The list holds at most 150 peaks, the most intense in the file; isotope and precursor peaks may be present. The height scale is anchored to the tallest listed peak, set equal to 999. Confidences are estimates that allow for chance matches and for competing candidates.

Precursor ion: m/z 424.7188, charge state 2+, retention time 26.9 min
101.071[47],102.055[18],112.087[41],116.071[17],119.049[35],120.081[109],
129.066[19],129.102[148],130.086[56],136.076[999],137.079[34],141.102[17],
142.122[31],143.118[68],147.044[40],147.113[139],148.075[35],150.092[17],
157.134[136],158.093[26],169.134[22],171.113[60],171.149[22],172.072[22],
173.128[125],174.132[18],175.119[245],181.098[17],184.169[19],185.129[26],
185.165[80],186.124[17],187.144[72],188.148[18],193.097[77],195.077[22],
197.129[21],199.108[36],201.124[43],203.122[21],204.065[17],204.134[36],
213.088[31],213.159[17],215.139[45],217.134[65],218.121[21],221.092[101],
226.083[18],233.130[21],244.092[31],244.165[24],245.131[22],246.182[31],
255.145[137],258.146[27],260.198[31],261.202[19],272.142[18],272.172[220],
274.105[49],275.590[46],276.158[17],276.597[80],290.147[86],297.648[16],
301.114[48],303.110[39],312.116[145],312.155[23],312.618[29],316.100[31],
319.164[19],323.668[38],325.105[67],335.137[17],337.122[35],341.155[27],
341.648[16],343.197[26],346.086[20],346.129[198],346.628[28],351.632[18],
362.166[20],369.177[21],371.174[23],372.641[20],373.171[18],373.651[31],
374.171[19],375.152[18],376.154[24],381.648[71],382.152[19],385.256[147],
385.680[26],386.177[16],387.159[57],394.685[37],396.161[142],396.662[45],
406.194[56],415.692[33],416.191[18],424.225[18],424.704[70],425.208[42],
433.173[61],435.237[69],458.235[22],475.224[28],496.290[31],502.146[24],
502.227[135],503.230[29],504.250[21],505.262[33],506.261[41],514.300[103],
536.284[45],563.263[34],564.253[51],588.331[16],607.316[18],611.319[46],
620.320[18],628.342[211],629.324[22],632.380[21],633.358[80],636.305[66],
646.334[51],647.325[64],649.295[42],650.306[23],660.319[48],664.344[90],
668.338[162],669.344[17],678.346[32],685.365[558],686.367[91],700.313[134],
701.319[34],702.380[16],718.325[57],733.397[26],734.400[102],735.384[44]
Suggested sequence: YGNELPR
Match confidence: 99%
Modifications: none
Theoretical neutral mass: 847.4188 Da
Precursor mass error: +5.0 ppm
Backbone bonds with an ion: 6 of 6
Residues whose order the peaks leave open: none
Ion assignments: 102.055 is E immonium; 112.087 is R-NH3 immonium; 136.076 is Y immonium; 137.079 is Y immonium isotope; 158.093 is y1-NH3+; 175.119 is y1+; 193.097 is a2+; 221.092 is b2+; 255.145 is y2-NH3+; 272.172 is y2+; 301.114 is internal GNE; 335.137 is b3+; 385.256 is y3+; 496.290 is y4-H2O+; 514.300 is y4+; 611.319 is y5-NH3+; 628.342 is y5+; 668.338 is y6-NH3+; 669.344 is y6-NH3+ isotope; 685.365 is y6+; 686.367 is y6+ isotope

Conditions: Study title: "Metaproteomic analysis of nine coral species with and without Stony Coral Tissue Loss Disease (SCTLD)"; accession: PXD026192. Metaproteomic survey of the coral holobiont in nine reef-building coral species sampled as apparently healthy colonies or colonies with Stony Coral Tissue Loss Disease (SCTLD), to find molecular traits of disease progression shared across species. The runs here cover six species. Sample conditions: organism: Colpophyllia natans; material: coral nubbin (tissue with skeleton). Enzymatic digestion was performed using trypsin. Instrument | Orbitrap Fusion Lumos.